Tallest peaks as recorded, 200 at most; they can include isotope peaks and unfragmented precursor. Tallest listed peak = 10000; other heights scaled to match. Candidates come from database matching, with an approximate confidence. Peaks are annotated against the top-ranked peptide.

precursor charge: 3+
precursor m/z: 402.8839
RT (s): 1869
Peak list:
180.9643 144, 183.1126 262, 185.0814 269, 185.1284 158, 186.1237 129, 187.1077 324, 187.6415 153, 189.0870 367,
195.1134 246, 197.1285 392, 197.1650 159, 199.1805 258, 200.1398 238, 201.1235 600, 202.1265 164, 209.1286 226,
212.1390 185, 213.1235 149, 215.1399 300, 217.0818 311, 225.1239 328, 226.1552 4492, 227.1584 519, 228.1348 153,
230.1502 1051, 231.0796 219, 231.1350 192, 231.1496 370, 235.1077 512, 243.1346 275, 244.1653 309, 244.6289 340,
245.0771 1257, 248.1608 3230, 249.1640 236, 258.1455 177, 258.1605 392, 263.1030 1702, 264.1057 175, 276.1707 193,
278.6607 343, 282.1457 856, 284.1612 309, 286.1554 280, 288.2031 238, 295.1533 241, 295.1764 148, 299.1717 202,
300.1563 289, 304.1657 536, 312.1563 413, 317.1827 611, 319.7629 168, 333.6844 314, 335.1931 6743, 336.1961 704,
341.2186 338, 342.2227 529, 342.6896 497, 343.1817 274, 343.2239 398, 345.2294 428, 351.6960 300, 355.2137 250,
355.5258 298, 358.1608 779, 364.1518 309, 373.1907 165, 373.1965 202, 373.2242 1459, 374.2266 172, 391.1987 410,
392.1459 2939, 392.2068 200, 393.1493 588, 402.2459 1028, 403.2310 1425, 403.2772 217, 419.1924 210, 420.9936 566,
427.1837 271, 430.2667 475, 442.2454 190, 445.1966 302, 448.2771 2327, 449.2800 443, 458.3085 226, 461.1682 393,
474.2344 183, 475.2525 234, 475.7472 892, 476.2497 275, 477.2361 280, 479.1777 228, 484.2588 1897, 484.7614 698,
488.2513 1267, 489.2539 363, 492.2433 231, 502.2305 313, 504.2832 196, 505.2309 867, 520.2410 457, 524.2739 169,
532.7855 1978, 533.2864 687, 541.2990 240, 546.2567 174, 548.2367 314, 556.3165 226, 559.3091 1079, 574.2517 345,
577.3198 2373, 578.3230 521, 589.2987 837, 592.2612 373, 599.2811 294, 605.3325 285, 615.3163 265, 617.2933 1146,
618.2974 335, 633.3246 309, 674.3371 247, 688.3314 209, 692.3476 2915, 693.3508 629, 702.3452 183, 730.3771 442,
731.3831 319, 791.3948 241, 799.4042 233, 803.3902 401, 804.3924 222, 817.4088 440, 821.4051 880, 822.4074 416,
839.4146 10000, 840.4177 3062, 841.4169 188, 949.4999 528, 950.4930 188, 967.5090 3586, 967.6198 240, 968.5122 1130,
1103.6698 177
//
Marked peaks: 248.1608: y2, 335.1931: y3, 448.2771: y4, 577.3198: y5, 692.3476: y6, 839.4146: y7, 967.5090: y8, 484.2588: y8++, 532.7855: y9++, 355.5258: y9+++, 230.1502: y2-H2O, 231.1350: y2-NH3, 317.1827: y3-H2O, 430.2667: y4-H2O, 559.3091: y5-H2O, 674.3371: y6-H2O, 821.4051: y7-H2O, 949.4999: y8-H2O, 475.2525: y8-H2O++, 475.7472: y8-NH3++, 524.2739: y9-NH3++, 212.1390: a3, 183.1126: internal-LS-H2O, 189.0870: internal-ST, 201.1235: internal-LS, 215.1399: internal-EL-CO, 217.0818: internal-DE-CO, 225.1239: internal-EL-H2O, 226.1552: internal-PK, 235.1077: internal-FD-CO, 243.1346: internal-EL, 245.0771: internal-DE, 263.1030: internal-FD, 276.1707: internal-KF, 358.1608: internal-DEL, 373.2242: internal-PKF, 391.1987: internal-KFD, 392.1459: internal-FDE, 445.1966: internal-DELS, 488.2513: internal-PKFD, 505.2309: internal-FDEL, 520.2410: internal-KFDE, 617.2933: internal-PKFDE, 730.3771: internal-PKFDEL, 202.1265: internal-LS isotope, 227.1584: internal-PK isotope, 249.1640: y2 isotope, 264.1057: internal-FD isotope, 336.1961: y3 isotope, 374.2266: internal-PKF isotope, 393.1493: internal-FDE isotope, 449.2800: y4 isotope, 476.2497: y8-NH3++ isotope, 484.7614: y8++ isotope, 489.2539: internal-PKFD isotope, 533.2864: y9++ isotope, 578.3230: y5 isotope, 618.2974: internal-PKFDE isotope, 693.3508: y6 isotope, 731.3831: internal-PKFDEL isotope, 822.4074: y7-H2O isotope, 840.4177: y7 isotope, 841.4169: y7 2nd isotope, 968.5122: y8 isotope
Match: AAPKFDELSTK
Est. probability: 99%
Other contenders: none
Modifications: none; Calculated mass: 1205.6292 Da; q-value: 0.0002; Protein match: ATP synthase subunit beta 2 (atpD2, Q8KAC9); Organism: Chlorobaculum tepidum; Order not fixed by the main ion series: T10-K11

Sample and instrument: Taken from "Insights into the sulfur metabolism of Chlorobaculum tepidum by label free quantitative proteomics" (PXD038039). organism=Chlorobaculum tepidum TLS. The sample: material: extracellular sulfur globules; time: 40 hours post incubation. Digested with trypsin. Dissociation method: HCD.